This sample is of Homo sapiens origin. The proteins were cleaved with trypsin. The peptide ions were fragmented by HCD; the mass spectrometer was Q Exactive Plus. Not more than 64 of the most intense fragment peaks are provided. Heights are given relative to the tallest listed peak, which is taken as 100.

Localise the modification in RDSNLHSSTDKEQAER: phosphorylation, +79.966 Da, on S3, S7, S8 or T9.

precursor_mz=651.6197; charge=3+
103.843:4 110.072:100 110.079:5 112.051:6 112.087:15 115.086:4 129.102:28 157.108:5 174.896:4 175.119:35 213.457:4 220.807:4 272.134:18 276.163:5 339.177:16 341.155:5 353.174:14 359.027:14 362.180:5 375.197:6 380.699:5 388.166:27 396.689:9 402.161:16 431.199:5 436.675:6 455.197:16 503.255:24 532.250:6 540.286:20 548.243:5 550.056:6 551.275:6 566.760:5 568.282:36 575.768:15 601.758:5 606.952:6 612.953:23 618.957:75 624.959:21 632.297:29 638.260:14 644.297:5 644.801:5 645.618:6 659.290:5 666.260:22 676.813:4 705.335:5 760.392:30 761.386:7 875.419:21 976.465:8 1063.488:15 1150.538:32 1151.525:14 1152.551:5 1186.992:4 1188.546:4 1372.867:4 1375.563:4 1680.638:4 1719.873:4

The site is S3, and the peptide is written RDS(+79.97)NLHSSTDKEQAER. Evidence: b6^2 at 402.161, b5 at 666.260 and y10 at 1150.538. Fits S3. Does not fit S7. Fits S3, not S8: b6^2 at 402.161, b5 at 666.260 and y10 at 1150.538. The modification must be on S3, not on T9, to fit b6^2 at 402.161, b5 at 666.260 and y10 at 1150.538.

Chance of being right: 99%
Peaks accounted for: 110.072 immonium H | 112.087 immonium R-NH3 | 157.108 y1-H2O | 175.119 y1 | 272.134 b2 | 341.155 b3-H3PO4 | 353.174 b6-H3PO4^2 | 375.197 y3 | 380.699 y6^2 | 396.689 b7-H3PO4^2 | 402.161 b6^2 | 436.675 b7-H2O^2 | 455.197 b4-H3PO4 | 503.255 y4 | 532.250 y9^2 | 548.243 b10-H3PO4^2 | 566.760 y10-H2O^2 | 568.282 b5-H3PO4 | 575.768 y10^2 | 618.957 precursor-H3PO4^3 | 632.297 y5 | 638.260 a5 | 644.297 y11^2 | 644.801 y11^2+i | 645.618 precursor-H2O^3 | 666.260 b5 | 676.813 b12-H3PO4^2 | 705.335 b6-H3PO4 | 760.392 y6 | 875.419 y7 | 976.465 y8 | 1063.488 y9 | 1150.538 y10